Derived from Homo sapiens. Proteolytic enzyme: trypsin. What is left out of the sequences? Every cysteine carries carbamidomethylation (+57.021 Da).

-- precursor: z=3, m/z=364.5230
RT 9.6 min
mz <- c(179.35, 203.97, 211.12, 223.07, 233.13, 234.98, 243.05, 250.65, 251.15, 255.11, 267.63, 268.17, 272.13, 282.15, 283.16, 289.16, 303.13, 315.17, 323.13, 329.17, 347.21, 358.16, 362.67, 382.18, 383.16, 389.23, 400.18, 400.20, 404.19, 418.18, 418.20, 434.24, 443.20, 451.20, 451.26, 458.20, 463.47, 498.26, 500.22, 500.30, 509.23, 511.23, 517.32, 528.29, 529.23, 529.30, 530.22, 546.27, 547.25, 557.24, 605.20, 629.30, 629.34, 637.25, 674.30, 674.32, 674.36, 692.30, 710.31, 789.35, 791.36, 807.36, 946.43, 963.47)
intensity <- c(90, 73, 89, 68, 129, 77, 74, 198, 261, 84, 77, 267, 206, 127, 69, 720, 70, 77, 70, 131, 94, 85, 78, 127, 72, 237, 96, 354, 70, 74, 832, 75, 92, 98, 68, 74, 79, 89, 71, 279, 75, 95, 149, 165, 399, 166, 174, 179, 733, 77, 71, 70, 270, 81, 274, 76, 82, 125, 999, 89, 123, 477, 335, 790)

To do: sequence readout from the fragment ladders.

Precursor neutral mass is 1090.547 Da (m/z 364.5230, charge state 3+).

Start at 19.018 (water plus a proton) and follow the y series from the C-terminus:
y2 289.16: +270.14 = a gap that may be N + R (this step gives no order)
y3 418.20: +129.04 = E
y4 547.25: +129.05 = E
y5 710.31: +163.06 = Y
y6 807.36: +97.05 = P
y7 963.47: +156.11 = R
Taking the last y ion from MH+ leaves 128.08 = K

Combined: KRPYEE[270.14]. These steps give only the mass of each gap.

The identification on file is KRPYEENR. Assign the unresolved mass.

NR weighs 270.144, for the gap of 270.14.
Peptide mass: 1090.552 Da (calculated).

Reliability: 99%
Identified fragments: {"b2-NH3": 268.17, "y2-NH3": 272.13, "y2": 289.16, "b5-NH3(2+)": 329.17, "y3-H2O": 400.20, "y6(2+)": 404.19, "y3": 418.20, "b4-NH3": 528.29, "y4-H2O": 529.23, "y4-NH3": 530.22, "internal-RPYE": 546.27, "y4": 547.25, "b5": 674.36, "y5-H2O": 692.30, "y5": 710.31, "y6-H2O": 789.35, "y6": 807.36, "y7-NH3": 946.43, "y7": 963.47}